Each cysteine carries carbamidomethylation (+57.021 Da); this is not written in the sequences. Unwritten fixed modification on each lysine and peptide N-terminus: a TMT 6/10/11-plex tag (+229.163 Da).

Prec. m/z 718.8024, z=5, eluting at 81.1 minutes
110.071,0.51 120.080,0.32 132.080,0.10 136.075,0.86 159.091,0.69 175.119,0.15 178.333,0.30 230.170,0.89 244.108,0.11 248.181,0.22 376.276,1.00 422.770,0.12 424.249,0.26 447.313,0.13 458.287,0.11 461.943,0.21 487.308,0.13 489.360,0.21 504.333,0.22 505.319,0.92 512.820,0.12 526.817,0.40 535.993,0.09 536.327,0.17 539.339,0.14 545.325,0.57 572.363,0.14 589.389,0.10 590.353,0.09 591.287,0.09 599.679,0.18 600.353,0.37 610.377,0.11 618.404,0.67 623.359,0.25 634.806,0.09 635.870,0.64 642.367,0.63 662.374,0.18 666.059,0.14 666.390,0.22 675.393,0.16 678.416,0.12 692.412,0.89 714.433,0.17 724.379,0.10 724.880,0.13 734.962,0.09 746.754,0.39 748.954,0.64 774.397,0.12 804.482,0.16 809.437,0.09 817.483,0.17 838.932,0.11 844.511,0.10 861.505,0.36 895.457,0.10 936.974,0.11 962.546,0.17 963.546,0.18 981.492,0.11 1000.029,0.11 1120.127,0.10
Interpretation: GKAEAHFALIHYAGVVDYNITGWLEK
Assignment confidence: 0.99
Formula: C160[13C]12H260N37[15N]3O43
Mass error: +1.5 ppm
Cleavages seen: 19 of 25
Protein: Myosin-2 (MYH2, Q9UKX2)
Interpreted peaks:
| m/z | ion |
|---|---|
| 376.276 | y1 |
| 505.319 | y2 |
| 618.404 | y3 |
| 804.482 | y4 |
| 861.505 | y5 |
| 962.546 | y6 |
| 422.770 | b4++ |
| 458.287 | b5++ |
| 526.817 | b6++ |
| 600.353 | b7++ |
| 635.870 | b8++ |
| 424.249 | b8+++ |
| 692.412 | b9++ |
| 461.943 | b9+++ |
| 748.954 | b10++ |
| 817.483 | b11++ |
| 545.325 | b11+++ |
| 599.679 | b12+++ |
| 623.359 | b13+++ |
| 642.367 | b14+++ |
| 675.393 | b15+++ |
| 746.754 | b17+++ |
| 487.308 | y2-H2O |
| 244.108 | int(GW) |
| 110.071 | H immonium |
| 120.080 | F immonium |
| 136.075 | Y immonium |
| 159.091 | W immonium |
| 230.170 | intact tag |
| 963.546 | y6 isotope |

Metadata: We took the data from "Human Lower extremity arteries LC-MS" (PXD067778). Sample origin: Homo sapiens. Recorded for this sample: material: lower extremity artery. Proteolysis was carried out with trypsin. The measurements used TripleTOF 5600 as the mass spectrometer and HCD for fragmentation.